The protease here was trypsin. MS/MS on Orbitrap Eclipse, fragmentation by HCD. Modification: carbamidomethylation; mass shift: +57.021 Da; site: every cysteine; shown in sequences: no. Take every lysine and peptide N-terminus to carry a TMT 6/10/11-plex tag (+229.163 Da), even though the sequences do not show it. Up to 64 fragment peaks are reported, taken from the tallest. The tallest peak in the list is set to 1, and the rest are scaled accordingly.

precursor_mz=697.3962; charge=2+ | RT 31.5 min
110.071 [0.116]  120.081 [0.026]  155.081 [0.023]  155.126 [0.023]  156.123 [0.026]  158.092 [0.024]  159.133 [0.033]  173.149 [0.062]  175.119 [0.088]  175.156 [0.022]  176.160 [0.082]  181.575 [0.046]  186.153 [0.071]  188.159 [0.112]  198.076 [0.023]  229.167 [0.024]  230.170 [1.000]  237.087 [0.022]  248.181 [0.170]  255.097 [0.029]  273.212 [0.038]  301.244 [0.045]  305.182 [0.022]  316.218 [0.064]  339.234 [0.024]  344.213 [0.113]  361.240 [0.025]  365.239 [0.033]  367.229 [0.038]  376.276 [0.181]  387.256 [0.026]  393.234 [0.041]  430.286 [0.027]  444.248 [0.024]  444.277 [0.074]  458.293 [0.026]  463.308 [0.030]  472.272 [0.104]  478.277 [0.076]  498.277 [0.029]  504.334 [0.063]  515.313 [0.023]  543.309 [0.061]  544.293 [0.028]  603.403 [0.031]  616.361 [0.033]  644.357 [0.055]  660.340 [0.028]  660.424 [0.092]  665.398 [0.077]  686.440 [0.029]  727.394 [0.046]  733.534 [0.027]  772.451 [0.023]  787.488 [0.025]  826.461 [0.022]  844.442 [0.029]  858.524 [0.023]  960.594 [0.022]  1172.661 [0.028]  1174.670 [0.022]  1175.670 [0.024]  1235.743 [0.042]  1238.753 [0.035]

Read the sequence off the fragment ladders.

The precursor at m/z 697.3962, charge 2+, has a neutral mass of 1392.778 Da.

y ladder from the C-terminus, baseline water + proton = 19.018:
y1 376.276: +357.258 = K(+229.16)
y2 504.334: +128.058 = Q
y3 603.403: +99.069 = V
Gap between the last y ion and the whole peptide (MH+): 790.38 = residues left unassigned

b ladder (N-terminus first), start = proton (1.007):
b1 344.213: +343.206 = N with the terminal +229.16
b2 472.272: +128.059 = Q
b3 543.309: +71.037 = A
b4 644.357: +101.048 = T

From b 644.357, y 603.403 and the neutral mass: 147.03 = M(+15.99)

Record: peptide NQATM(ox)VQK, matched; mass 1392.780 Da, calculated.

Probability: 0.99
Annotated peaks: 230.170 intact tag, 316.218 a_1, 344.213 b_1, 376.276 y_1, 444.277 a_2, 472.272 b_2, 504.334 y_2, 515.313 a_3, 543.309 b_3, 603.403 y_3, 616.361 a_4, 644.357 b_4, 665.398 p-CH4SO^2, 686.440 y_4-CH4SO, 727.394 b_5-CH4SO, 787.488 y_5-CH4SO, 826.461 b_6-CH4SO, 858.524 y_6-CH4SO